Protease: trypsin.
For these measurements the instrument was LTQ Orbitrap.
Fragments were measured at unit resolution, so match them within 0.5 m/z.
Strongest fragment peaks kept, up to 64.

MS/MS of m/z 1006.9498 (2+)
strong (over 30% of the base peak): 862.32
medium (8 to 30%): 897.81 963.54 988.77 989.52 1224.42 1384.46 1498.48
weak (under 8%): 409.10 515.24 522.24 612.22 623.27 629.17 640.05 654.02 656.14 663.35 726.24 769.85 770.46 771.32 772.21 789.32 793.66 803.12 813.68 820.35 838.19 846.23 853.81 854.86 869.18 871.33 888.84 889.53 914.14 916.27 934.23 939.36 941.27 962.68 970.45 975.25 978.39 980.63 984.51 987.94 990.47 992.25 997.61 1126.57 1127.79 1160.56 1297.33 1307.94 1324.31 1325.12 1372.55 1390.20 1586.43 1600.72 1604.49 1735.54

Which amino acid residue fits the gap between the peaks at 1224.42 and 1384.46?
A gap of 160.04 fits cysteine (C) with carbamidomethylation, residue mass 160.03.

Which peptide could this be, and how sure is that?
MSAPQNC[Carbamidomethyl]PEEVFTIMMK, probability 99%

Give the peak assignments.
409.10	y3
623.27	y5
770.46	y6
771.32	y6 13C
772.21	b7-NH3
789.32	b7
862.32	y14++
897.81	y15++
941.27	y16++
1224.42	y10
1384.46	y11
1390.20	b12
1498.48	y12
1586.43	b14-H2O
1604.49	b14